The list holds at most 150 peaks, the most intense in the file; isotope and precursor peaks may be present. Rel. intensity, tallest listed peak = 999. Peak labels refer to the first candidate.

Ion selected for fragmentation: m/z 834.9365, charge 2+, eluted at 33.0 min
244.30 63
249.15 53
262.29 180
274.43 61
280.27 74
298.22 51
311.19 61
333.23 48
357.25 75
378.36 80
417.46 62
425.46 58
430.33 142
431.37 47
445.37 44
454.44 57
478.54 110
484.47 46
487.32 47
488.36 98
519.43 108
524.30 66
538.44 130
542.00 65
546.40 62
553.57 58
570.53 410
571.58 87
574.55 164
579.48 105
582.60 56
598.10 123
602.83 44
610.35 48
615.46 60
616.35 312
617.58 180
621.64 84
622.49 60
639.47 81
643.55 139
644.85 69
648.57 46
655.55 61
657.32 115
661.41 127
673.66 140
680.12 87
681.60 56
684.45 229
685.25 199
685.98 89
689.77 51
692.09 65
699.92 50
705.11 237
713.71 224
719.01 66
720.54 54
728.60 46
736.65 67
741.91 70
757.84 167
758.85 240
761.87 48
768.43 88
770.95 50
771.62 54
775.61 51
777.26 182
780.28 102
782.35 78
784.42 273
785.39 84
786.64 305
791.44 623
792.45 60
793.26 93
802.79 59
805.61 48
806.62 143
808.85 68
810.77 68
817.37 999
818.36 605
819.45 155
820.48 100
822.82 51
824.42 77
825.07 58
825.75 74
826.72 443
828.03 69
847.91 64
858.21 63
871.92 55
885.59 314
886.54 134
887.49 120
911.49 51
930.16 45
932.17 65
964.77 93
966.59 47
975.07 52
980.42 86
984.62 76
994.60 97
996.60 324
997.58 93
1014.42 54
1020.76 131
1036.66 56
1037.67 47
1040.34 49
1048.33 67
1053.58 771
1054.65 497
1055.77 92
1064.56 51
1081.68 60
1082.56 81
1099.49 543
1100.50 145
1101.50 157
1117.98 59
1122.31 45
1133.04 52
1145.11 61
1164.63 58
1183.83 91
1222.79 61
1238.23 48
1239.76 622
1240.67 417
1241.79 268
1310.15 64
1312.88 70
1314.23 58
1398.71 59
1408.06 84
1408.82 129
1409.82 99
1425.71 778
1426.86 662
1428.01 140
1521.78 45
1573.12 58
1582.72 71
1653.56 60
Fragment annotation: 244.30 [y2 +PK]; 357.25 [y3 +L]; 570.53 [y5 +VN]; 784.42 [y7 +VD]; 996.60 [y9 +PD]; 1053.58 [y10 +G]; 1239.76 [y12 +GE]; 684.45 [y13^2 +K]; 757.84 [y14^2 +F]; 786.64 [y15^2 +G]; 430.33 [b4]; 487.32 [b5 +G]; 616.35 [b6 +E]; 885.59 [b9 +GPD]; 984.62 [b10 +V]; 1099.49 [b11 +D]; 1425.71 [b14 +VNL]; 1036.66 [y10-17]; 1164.63 [y11-18]; 966.59 [b10-18]; 1082.56 [b11-17]; 1408.82 [b14-17]; 431.37 [b4 iso1]; 571.58 [y5 iso1]; 785.39 [y7 iso1]; 886.54 [b9 iso1]; 997.58 [y9 iso1]; 1037.67 [y10-17 iso1]; 1054.65 [y10 iso1]; 1100.50 [b11 iso1]; 1240.67 [y12 iso1]; 1409.82 [b14-17 iso1]; 1426.86 [b14 iso1]
Leading candidate: PGFKGEGPDVDVNLPK
Estimated confidence: 0.99
Explained intensity: 40%
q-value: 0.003
Source protein: Neuroblast differentiation-associated protein AHNAK (AHNAK, Q09666)
Species: Homo sapiens
Peptide ends: one end was not made by the enzyme

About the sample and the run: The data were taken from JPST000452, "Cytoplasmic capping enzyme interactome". Taxon: Homo sapiens. Formaldehyde crosslinking or BioID proximity biotinylation followed by affinity enrichment; 1D LC-MS/MS on LTQ Orbitrap Elite; searched with Proteome Discoverer 1.4 against UniProt human plus designed constructs. Protease used: trypsin. The peptides were measured on LTQ Orbitrap Elite. Expect fragment mass errors of up to 0.5 m/z.